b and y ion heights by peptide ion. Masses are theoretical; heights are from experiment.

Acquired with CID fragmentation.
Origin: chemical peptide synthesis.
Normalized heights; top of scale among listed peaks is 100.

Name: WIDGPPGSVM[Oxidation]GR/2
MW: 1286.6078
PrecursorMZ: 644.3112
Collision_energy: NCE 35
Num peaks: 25
232.140 2 y2
300.171 17 b2
360.179 1 y7++
379.176 5 y3
408.705 18 y8++
415.198 11 b3
437.216 3 y9++
472.219 10 b4
478.244 4 y4
494.729 6 y10++
551.271 4 y11++
565.276 4 y5
569.272 5 b5
622.298 8 y6
666.325 1 b6
719.350 17 y7
723.346 2 b7
810.378 2 b8
816.403 45 y8
873.425 42 y9
909.446 2 b9
988.452 100 y10
1056.482 2 b10
1101.536 2 y11
1113.503 1 b11

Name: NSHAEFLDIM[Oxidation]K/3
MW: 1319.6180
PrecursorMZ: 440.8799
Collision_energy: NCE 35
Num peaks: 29
147.113 1 y1
147.578 1 y2++
202.082 1 b2
204.120 1 y3++
205.593 1 b4++
261.633 9 y4++
270.114 4 b5++
294.148 6 y2
318.175 23 y5++
339.141 1 b3
343.648 12 b6++
391.709 69 y6++
407.232 23 y3
410.178 1 b4
456.231 1 y7++
457.704 8 b8++
491.749 1 y8++
522.259 100 y4
539.221 11 b5
587.763 3 b10++
603.795 11 y10++
635.343 20 y5
686.289 24 b6
782.412 6 y6
799.373 3 b7
911.454 1 y7
914.400 1 b8
1027.484 1 b9
1119.550 1 y9

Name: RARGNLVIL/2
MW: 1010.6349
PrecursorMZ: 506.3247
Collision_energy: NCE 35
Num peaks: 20
221.138 1 b4++
228.146 2 b2
245.186 11 y2
278.159 8 b5++
334.701 21 b6++
344.254 1 y3
384.235 100 b7++
384.247 100 b3
428.274 1 y8++
440.777 58 b8++
441.268 35 b4
457.338 1 y4
555.311 1 b5
571.381 1 y5
628.403 1 y6
668.395 3 b6
767.464 12 b7
784.504 1 y7
855.541 4 y8
880.548 2 b8

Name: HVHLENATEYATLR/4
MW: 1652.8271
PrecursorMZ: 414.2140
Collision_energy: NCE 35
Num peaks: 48
119.071 1 b2++
125.403 1 b3+++
163.097 1 b4+++
175.119 4 y1
195.129 3 y3++
206.112 1 b5+++
230.648 5 y4++
237.135 1 b2
244.126 3 b6+++
244.142 3 b4++
288.203 8 y2
301.487 9 b8+++
308.664 2 b5++
312.179 31 y5++
344.502 14 b9+++
365.685 2 b6++
374.194 1 b3
376.701 7 y6++
389.251 39 y3
398.856 44 b10+++
401.204 18 b7++
422.535 35 b11+++
427.224 1 y7++
451.728 27 b8++
456.218 9 b12+++
460.288 32 y4
473.241 2 y12+++
487.278 1 b4
493.912 4 b13+++
506.263 2 y13+++
516.249 100 b9++
519.764 6 y9++
584.286 4 y10++
597.781 50 b10++
616.320 1 b5
623.351 16 y5
633.299 8 b11++
640.828 1 y11++
683.823 1 b12++
709.357 1 y12++
730.363 1 b6
740.365 1 b13++
752.394 1 y6
801.400 1 b7
853.441 1 y7
902.448 1 b8
1031.490 1 b9
1038.521 1 y9

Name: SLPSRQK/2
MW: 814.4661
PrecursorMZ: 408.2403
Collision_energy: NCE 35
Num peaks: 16
147.113 1 y1
201.123 8 b2
259.656 1 y4++
271.158 1 b5++
275.171 1 y2
298.176 1 b3
308.182 100 y5++
335.188 1 b6++
364.724 1 y6++
385.208 1 b4
431.272 1 y3
518.305 2 y4
541.309 1 b5
615.357 36 y5
669.368 1 b6
728.441 1 y6

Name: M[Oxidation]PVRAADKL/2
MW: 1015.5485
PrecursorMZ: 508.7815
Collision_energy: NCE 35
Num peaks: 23
245.095 7 b2
250.636 1 b4++
259.153 1 y5++
260.197 31 y2
286.155 1 b5++
321.673 2 b6++
337.203 1 y6++
344.164 9 b3
375.224 15 y3
379.187 10 b7++
386.737 7 y7++
435.264 10 y8++
443.234 100 b8++
446.261 5 y4
500.265 67 b4
517.298 3 y5
571.302 5 b5
642.339 31 b6
673.399 12 y6
757.366 87 b7
772.468 6 y7
869.520 7 y8
885.461 7 b8

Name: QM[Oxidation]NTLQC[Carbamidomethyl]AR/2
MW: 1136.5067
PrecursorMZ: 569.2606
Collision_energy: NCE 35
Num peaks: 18
175.119 4 y1
246.156 9 y2
276.101 3 b2
324.168 1 y5++
390.144 1 b3
406.187 78 y3
431.714 7 y7++
491.192 6 b4
505.231 5 y8++
534.245 100 y4
604.276 5 b5
647.329 46 y5
732.334 4 b6
748.377 12 y6
862.420 20 y7
892.365 1 b7
963.402 2 b8
1009.455 2 y8

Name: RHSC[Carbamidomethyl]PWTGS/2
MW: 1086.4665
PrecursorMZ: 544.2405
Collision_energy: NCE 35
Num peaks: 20
163.071 1 y2
264.119 8 y3
271.119 1 b4++
294.167 21 b2
319.645 2 b5++
381.199 10 b3
412.685 26 b6++
450.198 43 y4
463.208 100 b7++
466.190 1 y8++
491.719 51 b8++
541.230 1 b4
547.251 2 y5
638.283 4 b5
707.282 13 y6
794.314 8 y7
824.362 49 b6
925.410 8 b7
931.373 1 y8
982.431 1 b8

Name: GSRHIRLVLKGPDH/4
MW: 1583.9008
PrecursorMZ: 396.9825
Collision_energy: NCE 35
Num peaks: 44
136.055 1 y2++
145.061 1 b2
146.745 1 b4+++
151.085 1 b3++
156.077 20 y1
184.440 17 b5+++
184.582 17 y3++
213.093 33 y4++
255.813 1 y7+++
271.104 12 y2
274.168 1 b7+++
276.156 1 b5++
277.140 4 y5++
301.162 2 b3
307.191 5 b8+++
333.682 2 y6++
344.886 2 b9+++
345.542 2 y9+++
354.207 5 b6++
368.156 11 y3
387.584 8 b10+++
410.749 5 b7++
425.178 64 y4
428.923 3 y11+++
438.221 3 b4
438.942 3 b12+++
439.758 1 y8++
460.283 43 b8++
477.284 44 b13+++
480.956 1 y12+++
509.967 1 y13+++
516.825 100 b9++
517.809 69 y9++
551.305 1 b5
553.273 5 y5
574.351 1 y10++
580.872 53 b10++
609.383 5 b11++
642.880 1 y11++
657.909 1 b12++
707.406 1 b6
765.425 1 y7
878.509 1 y8
919.558 1 b8